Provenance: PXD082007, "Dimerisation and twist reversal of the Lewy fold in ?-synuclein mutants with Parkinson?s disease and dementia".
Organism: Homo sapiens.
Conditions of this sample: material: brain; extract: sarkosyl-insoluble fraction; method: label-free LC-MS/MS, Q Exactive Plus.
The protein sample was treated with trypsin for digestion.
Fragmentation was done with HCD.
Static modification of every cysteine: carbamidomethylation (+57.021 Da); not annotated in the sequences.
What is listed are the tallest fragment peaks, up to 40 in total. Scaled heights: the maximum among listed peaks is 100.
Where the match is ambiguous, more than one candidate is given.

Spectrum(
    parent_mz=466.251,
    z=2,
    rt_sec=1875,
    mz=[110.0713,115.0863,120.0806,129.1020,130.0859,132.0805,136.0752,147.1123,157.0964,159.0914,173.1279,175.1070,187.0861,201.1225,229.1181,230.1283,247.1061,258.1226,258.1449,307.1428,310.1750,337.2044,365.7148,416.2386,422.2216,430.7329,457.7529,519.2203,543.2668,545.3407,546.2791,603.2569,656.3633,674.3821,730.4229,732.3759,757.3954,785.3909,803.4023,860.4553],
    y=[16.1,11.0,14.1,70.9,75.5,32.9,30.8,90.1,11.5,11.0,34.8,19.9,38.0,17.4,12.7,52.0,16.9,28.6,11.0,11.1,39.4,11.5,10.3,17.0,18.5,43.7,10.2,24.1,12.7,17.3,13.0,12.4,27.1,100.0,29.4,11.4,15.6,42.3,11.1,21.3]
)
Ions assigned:
  147.1123 y1 +K
  545.3407 y4 +RLE
  674.3821 y5 +E
  860.4553 y6 +W
  430.7329 y6²⁺
  258.1226 b2 +AW
  543.2668 b4 +ER
  785.3909 b6 +LE
  129.1020 y1-H2O
  130.0859 y1-NH3
  258.1449 y2-H2O
  422.2216 y6-NH3²⁺
  230.1283 a2
  757.3954 a6
  159.0914 imm W
Putative peptide: AWERLEK
Conf.: 99%
Lower-ranked matches: n/a
Modifications: none
Bond coverage: 5 of 6
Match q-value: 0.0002
Precursor neutral mass: 930.487 Da